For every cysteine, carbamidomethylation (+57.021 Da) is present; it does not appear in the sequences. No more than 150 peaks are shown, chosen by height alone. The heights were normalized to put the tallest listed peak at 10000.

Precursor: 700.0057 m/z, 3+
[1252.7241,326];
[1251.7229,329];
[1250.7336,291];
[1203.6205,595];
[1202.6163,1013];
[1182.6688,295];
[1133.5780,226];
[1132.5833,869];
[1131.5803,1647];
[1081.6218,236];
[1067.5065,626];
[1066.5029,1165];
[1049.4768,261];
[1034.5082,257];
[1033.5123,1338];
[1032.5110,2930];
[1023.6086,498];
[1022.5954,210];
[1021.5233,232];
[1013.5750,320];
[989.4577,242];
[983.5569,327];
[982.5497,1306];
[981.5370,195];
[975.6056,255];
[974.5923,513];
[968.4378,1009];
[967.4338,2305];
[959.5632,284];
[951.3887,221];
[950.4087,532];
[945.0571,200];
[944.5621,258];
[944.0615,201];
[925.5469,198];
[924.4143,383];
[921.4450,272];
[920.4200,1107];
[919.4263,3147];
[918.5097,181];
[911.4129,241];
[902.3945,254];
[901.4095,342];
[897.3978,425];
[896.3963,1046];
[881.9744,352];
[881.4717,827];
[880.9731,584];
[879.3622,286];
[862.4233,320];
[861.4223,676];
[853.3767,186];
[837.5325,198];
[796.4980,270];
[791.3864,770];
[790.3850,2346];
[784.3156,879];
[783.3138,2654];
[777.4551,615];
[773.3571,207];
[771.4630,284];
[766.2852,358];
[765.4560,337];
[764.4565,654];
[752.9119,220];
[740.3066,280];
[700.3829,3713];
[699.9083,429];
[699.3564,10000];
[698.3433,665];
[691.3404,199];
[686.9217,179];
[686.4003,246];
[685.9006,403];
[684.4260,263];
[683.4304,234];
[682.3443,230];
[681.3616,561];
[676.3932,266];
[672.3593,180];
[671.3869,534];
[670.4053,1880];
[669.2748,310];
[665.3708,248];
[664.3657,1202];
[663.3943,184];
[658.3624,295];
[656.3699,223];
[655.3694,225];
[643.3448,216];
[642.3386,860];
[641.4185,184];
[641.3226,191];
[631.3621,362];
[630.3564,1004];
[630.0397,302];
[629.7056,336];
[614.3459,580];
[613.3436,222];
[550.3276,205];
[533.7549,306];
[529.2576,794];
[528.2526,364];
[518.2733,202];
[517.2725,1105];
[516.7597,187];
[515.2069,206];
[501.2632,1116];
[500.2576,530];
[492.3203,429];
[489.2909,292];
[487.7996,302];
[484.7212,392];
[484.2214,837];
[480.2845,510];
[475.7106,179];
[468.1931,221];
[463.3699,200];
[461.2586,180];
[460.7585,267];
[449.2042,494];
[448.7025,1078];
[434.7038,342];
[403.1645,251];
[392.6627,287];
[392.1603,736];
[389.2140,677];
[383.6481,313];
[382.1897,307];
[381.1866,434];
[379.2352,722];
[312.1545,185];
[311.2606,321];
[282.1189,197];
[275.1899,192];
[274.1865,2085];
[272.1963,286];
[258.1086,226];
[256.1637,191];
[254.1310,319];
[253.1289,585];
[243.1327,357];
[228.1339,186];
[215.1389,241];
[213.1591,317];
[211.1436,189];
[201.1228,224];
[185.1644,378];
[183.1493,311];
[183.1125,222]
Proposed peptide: (carb)-HTWSNNLAVLECLQDVR 99%
Modifications: carbamylation on the N-terminus
Elemental formula: C89H140N28O29S
Mass error: -5.2 ppm
Bond coverage: 13 of 16
Species: Homo sapiens
Annotated peaks:
274.1865  y(2)
389.2140  y(3)
517.2725  y(4)
630.3564  y(5)
790.3850  y(6)
919.4263  y(7)
1032.5110  y(8)
516.7597  y(8)(2+)
1131.5803  y(9)
1202.6163  y(10)
282.1189  b(2)
468.1931  b(3)
669.2748  b(5)
783.3138  b(6)
392.1603  b(6)(2+)
896.3963  b(7)
448.7025  b(7)(2+)
967.4338  b(8)
484.2214  b(8)(2+)
1066.5029  b(9)
533.7549  b(9)(2+)
773.3571  y(6)-NH3
901.4095  y(7)-H2O
902.3945  y(7)-NH3
766.2852  b(6)-NH3
383.6481  b(6)-NH3(2+)
950.4087  b(8)-NH3
475.7106  b(8)-NH3(2+)
1049.4768  b(9)-NH3
185.1644  internal VL-CO
213.1591  internal VL
215.1389  internal LE-CO
228.1339  internal NL
243.1327  internal LE
403.1645  internal LEC
275.1899  y(2) iso1
392.6627  b(6)(2+) iso1
449.2042  b(7)(2+) iso1
484.7212  b(8)(2+) iso1
518.2733  y(4) iso1
631.3621  y(5) iso1
784.3156  b(6) iso1
791.3864  y(6) iso1
897.3978  b(7) iso1
968.4378  b(8) iso1
1033.5123  y(8) iso1
1034.5082  y(8) iso2
1067.5065  b(9) iso1
1132.5833  y(9) iso1
1133.5780  y(9) iso2
1203.6205  y(10) iso1

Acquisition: The origin of the sample is Homo sapiens. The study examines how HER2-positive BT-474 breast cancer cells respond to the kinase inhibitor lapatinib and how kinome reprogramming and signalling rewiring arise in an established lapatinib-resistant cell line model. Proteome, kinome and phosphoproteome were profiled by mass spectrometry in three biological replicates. Experimental condition: strain: BT-474; material: cultured breast cancer cells; extract: full proteome, hydrophilic strong anion exchange fractionation; fraction: 12. Digestion: trypsin. Peptides were fragmented with HCD.